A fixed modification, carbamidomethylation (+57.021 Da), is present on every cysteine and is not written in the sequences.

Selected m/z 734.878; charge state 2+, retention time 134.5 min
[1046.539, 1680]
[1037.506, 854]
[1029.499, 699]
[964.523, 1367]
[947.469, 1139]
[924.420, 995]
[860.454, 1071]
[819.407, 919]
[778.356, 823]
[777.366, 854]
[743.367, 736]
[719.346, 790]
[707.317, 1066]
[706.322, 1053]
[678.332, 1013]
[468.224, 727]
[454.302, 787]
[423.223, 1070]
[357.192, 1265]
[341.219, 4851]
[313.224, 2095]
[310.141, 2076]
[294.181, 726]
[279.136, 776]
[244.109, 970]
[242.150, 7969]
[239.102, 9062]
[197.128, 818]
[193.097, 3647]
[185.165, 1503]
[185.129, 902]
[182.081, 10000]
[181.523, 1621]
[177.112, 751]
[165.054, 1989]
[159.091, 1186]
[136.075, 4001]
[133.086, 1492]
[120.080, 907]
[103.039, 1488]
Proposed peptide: GALVLGYEGWLAGY
Posterior probability: 99%
Modified residues: none
Formula: C71H101N15O19
Matched intensity: 63%
Backbone bonds with an ion: 8 of 13
Source protein: Non-selective voltage-gated ion channel VDAC1 (VDAC1, P21796)
Residues: 140-153
Measured neutral mass: 1467.741 Da
Cleavage: one end was not made by the enzyme
Stretches of unproven order: G1-L3, G6-G9
Fragment matches:
182.081 → y1
239.102 → y2
242.150 → b3
341.219 → b4
136.075 → imm(Y)
313.224 → a4
310.141 → y3
1046.539 → b10
357.192 → int. GWL
159.091 → imm(W)
860.454 → b9
423.223 → y4
244.109 → int. GW
185.129 → int. AL
454.302 → b5

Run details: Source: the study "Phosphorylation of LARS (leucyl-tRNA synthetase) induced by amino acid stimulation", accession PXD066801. Source species: Homo sapiens. Sample conditions: strain: HEK293T; material: cells; genotype: overexpression of FLAG-tagged LARS; extract: anti-FLAG affinity purification, in-gel digest of LARS band. Enzyme used for proteolysis: trypsin. The instrument used was Orbitrap Eclipse.